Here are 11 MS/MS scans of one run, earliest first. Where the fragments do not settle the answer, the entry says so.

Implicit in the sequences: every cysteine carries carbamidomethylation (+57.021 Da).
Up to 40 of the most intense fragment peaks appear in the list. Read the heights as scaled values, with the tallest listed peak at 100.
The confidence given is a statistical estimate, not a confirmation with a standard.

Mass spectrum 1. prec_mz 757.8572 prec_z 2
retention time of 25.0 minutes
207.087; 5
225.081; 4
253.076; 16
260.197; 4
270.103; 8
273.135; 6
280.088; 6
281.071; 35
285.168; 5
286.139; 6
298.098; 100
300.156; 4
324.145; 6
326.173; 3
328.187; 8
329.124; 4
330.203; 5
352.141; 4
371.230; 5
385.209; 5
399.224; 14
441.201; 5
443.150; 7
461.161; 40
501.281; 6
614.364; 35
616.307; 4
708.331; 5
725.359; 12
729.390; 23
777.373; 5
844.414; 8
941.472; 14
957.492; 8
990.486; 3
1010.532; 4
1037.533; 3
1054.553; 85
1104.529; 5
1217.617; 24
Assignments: y3 330.203, y6 614.364, y7 729.390, y8 844.414, y9 957.492, y10 1054.553, y11 1217.617, b2 298.098, b3 461.161, y10-NH3 1037.533, b2-H2O 280.088, b3-H2O 443.150, a2 270.103, int. AGR 285.168, int. PLD 326.173, int. PLDD 441.201
Suggested sequence: CHYPLDDAGRPTL
Estimated confidence: 99%
Runners-up: -
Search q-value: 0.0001

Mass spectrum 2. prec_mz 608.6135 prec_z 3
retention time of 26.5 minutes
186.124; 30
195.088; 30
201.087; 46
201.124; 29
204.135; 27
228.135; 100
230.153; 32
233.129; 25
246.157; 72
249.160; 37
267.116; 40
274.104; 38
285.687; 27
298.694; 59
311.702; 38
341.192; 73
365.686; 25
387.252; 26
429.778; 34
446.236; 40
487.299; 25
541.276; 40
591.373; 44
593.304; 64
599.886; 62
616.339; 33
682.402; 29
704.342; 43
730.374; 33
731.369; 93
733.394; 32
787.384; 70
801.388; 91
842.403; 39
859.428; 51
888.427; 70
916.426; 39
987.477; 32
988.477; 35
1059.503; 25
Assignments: y2 204.135, y3 341.192, y5 541.276, y6 704.342, y7 801.388, y8 888.427, b2 201.087, y2-H2O 186.124, int. SGE 274.104
Suggested sequence: AEWSGEYISPYAEHGK
Estimated confidence: 90%
Runners-up: -
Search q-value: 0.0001

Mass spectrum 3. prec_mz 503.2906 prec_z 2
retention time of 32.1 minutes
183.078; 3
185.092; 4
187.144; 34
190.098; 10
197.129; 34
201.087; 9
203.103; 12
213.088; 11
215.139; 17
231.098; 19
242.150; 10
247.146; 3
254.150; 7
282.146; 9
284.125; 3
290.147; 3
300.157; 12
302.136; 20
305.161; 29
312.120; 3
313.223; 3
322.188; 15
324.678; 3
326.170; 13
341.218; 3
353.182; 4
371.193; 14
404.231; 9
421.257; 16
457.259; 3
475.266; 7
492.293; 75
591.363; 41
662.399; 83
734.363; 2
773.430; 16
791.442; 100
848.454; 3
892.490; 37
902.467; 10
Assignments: y2 322.188, y3 421.257, y4 492.293, y5 591.363, y6 662.399, y7 791.442, y8 892.490, b2 215.139, y2-NH3 305.161, y3-NH3 404.231, y4-NH3 475.266, y7-H2O 773.430, b2-H2O 197.129, b3-H2O 326.170, a2 187.144, int. EA-H2O 183.078, int. EA 201.087, int. TE-CO 203.103, int. TE-H2O 213.088, int. TE 231.098, int. AVA 242.150, int. VF 247.146, int. EAV-H2O 282.146, int. TEA-H2O 284.125, int. EAV 300.157, int. TEA 302.136, int. AVAV 341.218, int. EAVA 371.193
Suggested sequence: LTEAVAVFR
Estimated confidence: 99%
Runners-up: -
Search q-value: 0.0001

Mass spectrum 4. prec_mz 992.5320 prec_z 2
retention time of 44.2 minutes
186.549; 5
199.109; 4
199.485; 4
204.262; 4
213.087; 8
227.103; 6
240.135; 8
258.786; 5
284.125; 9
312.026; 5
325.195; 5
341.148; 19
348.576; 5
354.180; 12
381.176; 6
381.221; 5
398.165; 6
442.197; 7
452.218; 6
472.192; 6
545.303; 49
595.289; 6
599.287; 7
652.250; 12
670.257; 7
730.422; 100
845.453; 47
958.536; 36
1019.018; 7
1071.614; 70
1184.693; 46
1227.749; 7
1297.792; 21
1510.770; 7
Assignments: y5 545.303, y7 730.422, y8 845.453, y9 958.536, y10 1071.614, y11 1184.693, y12 1297.792, b5 472.192, b7-NH3 670.257, int. PE-CO 199.109, int. PE 227.103, int. GPE 284.125, int. PEN 341.148, int. GPEN 398.165, int. PENT 442.197
Suggested sequence: GMGPENTLILIDGKPVSSR
Estimated confidence: 90%
Runners-up: -
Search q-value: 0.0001

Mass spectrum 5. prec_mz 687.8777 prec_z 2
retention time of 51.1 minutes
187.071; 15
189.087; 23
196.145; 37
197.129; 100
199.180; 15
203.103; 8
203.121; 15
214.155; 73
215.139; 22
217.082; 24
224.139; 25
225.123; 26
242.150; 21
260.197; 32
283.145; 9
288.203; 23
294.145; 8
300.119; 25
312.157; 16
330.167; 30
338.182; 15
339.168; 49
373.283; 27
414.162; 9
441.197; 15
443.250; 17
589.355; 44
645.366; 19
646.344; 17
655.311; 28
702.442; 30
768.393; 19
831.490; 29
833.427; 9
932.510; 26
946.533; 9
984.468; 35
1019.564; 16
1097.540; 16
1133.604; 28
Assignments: y2 260.197, y3 373.283, y5 589.355, y6 702.442, y7 831.490, y9 1019.564, y10 1133.604, b2 242.150, b2-H2O 224.139, b2-NH3 225.123, b3-H2O 338.182, b3-NH3 339.168, b6-H2O 655.311, b7-H2O 768.393, b9-H2O 984.468, b10-H2O 1097.540, a2 214.155, int. ST 189.087, int. SE 217.082, int. EIS-H2O 312.157, int. EIS 330.167, int. ISEL 443.250
Suggested sequence: QLNSTEISELIK
Estimated confidence: 99%
Runners-up: -
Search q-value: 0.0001

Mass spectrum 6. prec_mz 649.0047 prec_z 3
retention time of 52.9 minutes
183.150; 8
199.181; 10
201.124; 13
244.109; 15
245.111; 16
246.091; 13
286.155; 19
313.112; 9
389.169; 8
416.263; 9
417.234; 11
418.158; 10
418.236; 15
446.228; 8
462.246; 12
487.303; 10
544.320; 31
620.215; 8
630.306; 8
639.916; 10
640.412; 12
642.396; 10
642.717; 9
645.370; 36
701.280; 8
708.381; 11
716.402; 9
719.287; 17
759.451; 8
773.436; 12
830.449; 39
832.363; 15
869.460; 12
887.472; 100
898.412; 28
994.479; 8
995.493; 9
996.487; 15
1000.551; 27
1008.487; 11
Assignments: y4 416.263, y5 487.303, y6 544.320, y7 645.370, y8 716.402, y9 773.436, y10 830.449, y11 887.472, y12 1000.551, b4 418.158, b6 620.215, b7 719.287, b8 832.363, y11-H2O 869.460, b3-H2O 313.112, b7-H2O 701.280, int. SSDV 389.169
Suggested sequence: DSQSSDVIIIGGGATGAGIAR
Estimated confidence: 99%
Runners-up: -
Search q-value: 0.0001

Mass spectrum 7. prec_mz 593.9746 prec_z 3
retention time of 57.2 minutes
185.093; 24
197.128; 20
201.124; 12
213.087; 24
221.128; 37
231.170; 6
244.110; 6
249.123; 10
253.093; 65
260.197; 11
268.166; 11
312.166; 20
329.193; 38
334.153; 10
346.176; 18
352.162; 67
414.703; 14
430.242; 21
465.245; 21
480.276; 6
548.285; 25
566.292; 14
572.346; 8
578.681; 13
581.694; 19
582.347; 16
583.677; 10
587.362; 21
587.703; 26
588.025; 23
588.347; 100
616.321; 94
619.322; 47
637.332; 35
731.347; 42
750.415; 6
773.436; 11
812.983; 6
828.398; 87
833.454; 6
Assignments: y3 329.193, y4 430.242, y5 616.321, y6 731.347, y7 828.398, y7++ 414.703, b2 253.093, b3 352.162, b4 465.245, b5 566.292, b6 637.332, b7 750.415, y3-NH3 312.166, b3-H2O 334.153, b5-H2O 548.285, b6-H2O 619.322, b8-H2O 833.454, int. PD-CO 185.093, int. PD 213.087
Suggested sequence: DHVLTALTTPDWTPGR
Estimated confidence: 99%
Runners-up: -
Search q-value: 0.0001

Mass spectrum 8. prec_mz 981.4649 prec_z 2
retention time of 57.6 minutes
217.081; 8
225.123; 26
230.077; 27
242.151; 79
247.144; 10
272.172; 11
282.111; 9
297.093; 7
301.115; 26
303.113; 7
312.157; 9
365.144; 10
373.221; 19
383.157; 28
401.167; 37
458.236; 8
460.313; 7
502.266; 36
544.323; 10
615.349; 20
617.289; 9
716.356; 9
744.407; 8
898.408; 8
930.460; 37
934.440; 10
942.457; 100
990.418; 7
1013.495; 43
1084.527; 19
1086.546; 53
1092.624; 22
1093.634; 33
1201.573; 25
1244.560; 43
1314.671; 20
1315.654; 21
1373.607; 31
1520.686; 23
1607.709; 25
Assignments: y2 272.172, y3 373.221, y4 502.266, y5 617.289, y6 716.356, y8 942.457, y9 1013.495, y10 1084.527, y11 1244.560, y12 1373.607, y13 1520.686, y14 1607.709, b2 242.151, b2-NH3 225.123, int. CAA 303.113
Suggested sequence: LQISFECAAPEVDETPR
Estimated confidence: 99%
Runners-up: -
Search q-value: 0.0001

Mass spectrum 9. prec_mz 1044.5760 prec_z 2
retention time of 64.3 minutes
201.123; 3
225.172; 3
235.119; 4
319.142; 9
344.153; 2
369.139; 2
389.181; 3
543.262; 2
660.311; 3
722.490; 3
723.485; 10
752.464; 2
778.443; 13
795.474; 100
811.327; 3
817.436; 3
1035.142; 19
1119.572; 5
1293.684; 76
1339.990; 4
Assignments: y7 817.436, y11 1293.684, b7 795.474, y3-NH3 344.153, b7-NH3 778.443, int. PH 235.119
Suggested sequence: RITLPVDPHLEITEIADR
Estimated confidence: 60%
Runners-up: another sequence or form 40%

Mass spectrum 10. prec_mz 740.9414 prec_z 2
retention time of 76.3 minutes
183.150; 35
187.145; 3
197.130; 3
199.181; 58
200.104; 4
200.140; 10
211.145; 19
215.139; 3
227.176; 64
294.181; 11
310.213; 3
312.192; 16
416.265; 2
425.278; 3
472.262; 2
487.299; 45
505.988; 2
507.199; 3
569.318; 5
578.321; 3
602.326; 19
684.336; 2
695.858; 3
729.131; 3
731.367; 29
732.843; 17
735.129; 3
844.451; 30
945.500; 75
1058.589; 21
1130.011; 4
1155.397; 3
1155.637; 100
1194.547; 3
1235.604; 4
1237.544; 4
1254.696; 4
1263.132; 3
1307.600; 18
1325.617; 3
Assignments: y3 416.265, y4 487.299, y5 602.326, y6 731.367, y7 844.451, y8 945.500, y9 1058.589, y10 1155.637, y10++ 578.321, y11 1254.696, b2 227.176, y10-H2O++ 569.318, a2 199.181, int. PL-CO 183.150, int. LT-CO 187.145, int. VP 197.130, int. AQ 200.104, int. PL 211.145, int. LT 215.139, int. PLT-H2O 294.181, int. LVP 310.213, int. PLT 312.192, int. PLTI 425.278
Suggested sequence: ILVPLTIEDAQIR
Estimated confidence: 99%
Runners-up: -
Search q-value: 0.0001

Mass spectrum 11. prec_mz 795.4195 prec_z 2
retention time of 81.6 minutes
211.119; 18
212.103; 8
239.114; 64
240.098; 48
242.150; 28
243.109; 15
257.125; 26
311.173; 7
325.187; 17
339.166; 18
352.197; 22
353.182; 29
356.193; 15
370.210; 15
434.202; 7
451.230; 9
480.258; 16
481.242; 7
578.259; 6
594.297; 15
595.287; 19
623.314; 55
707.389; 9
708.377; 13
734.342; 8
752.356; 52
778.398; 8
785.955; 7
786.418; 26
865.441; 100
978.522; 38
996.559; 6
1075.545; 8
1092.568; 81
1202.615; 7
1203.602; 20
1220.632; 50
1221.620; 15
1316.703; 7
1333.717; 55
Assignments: y3 451.230, y5 623.314, y6 752.356, y7 865.441, y8 978.522, y9 1092.568, y10 1220.632, y11 1333.717, b2 257.125, b3 370.210, y3-NH3 434.202, y6-H2O 734.342, y9-NH3 1075.545, y10-H2O 1202.615, y10-NH3 1203.602, b2-H2O 239.114, b2-NH3 240.098, b3-H2O 352.197, b3-NH3 353.182, b4-H2O 480.258, b4-NH3 481.242, b5-H2O 594.297, b5-NH3 595.287, b6-H2O 707.389, precursor-H2O++ 786.418, int. QL 242.150, int. QN 243.109, int. LQN 356.193
Suggested sequence: QQLQNIIETAFER
Estimated confidence: 99%
Runners-up: -
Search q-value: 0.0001

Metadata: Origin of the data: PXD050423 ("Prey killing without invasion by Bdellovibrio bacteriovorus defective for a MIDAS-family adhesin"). Proteomics of empty E. coli prey bdelloplasts left after predation by a Bdellovibrio bacteriovorus mutant lacking the MIDAS adhesin gene bd0875. The aim was to show that predator proteins secreted during failed invasion remain in the dead prey. A single enriched sample was analysed. Conditions of this sample: organism: Escherichia coli prey with Bdellovibrio bacteriovorus predator; strain: B. bacteriovorus HD100 Δbd0875 on E. coli S17-1; material: empty bdelloplasts enriched by Percoll gradient; genotype: predator deletion of bd0875 (MIDAS adhesin). Digestion of the proteins employed trypsin. How were the spectra acquired? On Q Exactive, using HCD.